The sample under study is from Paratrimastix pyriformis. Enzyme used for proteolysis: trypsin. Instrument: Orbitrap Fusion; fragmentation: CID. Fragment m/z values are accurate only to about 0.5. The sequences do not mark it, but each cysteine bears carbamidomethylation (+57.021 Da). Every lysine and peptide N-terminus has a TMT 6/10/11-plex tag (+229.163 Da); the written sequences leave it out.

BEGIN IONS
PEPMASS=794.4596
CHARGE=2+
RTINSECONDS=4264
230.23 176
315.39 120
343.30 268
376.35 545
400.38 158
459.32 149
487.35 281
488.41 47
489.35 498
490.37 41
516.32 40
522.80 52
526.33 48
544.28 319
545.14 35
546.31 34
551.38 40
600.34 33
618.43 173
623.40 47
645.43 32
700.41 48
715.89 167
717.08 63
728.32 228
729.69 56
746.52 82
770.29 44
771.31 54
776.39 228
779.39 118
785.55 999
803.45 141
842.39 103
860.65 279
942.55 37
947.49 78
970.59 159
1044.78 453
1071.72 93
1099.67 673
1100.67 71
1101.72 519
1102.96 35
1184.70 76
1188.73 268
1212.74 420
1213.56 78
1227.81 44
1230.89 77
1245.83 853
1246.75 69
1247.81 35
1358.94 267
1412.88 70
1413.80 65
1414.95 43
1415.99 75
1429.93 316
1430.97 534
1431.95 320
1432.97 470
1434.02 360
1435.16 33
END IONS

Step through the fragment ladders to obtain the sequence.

From precursor m/z 794.4596 and charge 2+, the neutral mass comes to 1586.905 Da.

y ions, from the C-terminus, starting at water plus a proton (19.018):
y1 376.35: +357.33 = K(+229.16)
y2 489.35: +113.00 = L/I
y3 618.43: +129.08 = E
y4 746.52: +128.09 = Q
y5 803.45: +56.93 = G
y6 860.65: +57.20 = G
y7 947.49: +86.84 = S
y8 1044.78: +97.29 = P
y9 1101.72: +56.94 = G
y10 1188.73: +87.01 = S
y11 1245.83: +57.10 = G
Spacing between the final y ion and MH+: 342.08 = L/I with the terminal +229.16

We read the b series from the N-terminus, starting from a proton (1.007):
b1 343.30: +342.29 = L/I with the terminal +229.16
b2 400.38: +57.08 = G
b3 487.35: +86.97 = S
b4 544.28: +56.93 = G
b(n) 842.39: +298.11 = an unresolved gap
b(n) 970.59: +128.20 = Q
b(n) 1099.67: +129.08 = E
b(n) 1212.74: +113.07 = L/I
Between the last b ion and the whole peptide (MH+ - H2O): 357.16 = K(+229.16)

Assigned peptide LGSGPSGGQEIK, theoretical mass 1586.903 Da. These steps cannot tell L from I.

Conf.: 0.99
Fragment assignments: y1 = 376.35 | y2 = 489.35 | y3 = 618.43 | y4 = 746.52 | y5 = 803.45 | y6 = 860.65 | y7 = 947.49 | y8 = 1044.78 | y8^2 = 522.80 | y9 = 1101.72 | y9^2 = 551.38 | y10 = 1188.73 | y11 = 1245.83 | b1 = 343.30 | b2 = 400.38 | b3 = 487.35 | b4 = 544.28 | b8 = 842.39 | b9 = 970.59 | b10 = 1099.67 | b11 = 1212.74 | y11-H2O = 1227.81 | b4-H2O = 526.33 | a1 = 315.39 | a3 = 459.32 | a4 = 516.32 | a6 = 700.41 | a9 = 942.55 | a10 = 1071.72 | a11 = 1184.70 | b3+i = 488.41 | y2+i = 490.37 | b4+i = 545.14 | b10+i = 1100.67 | b11+i = 1213.56 | y11+i = 1246.75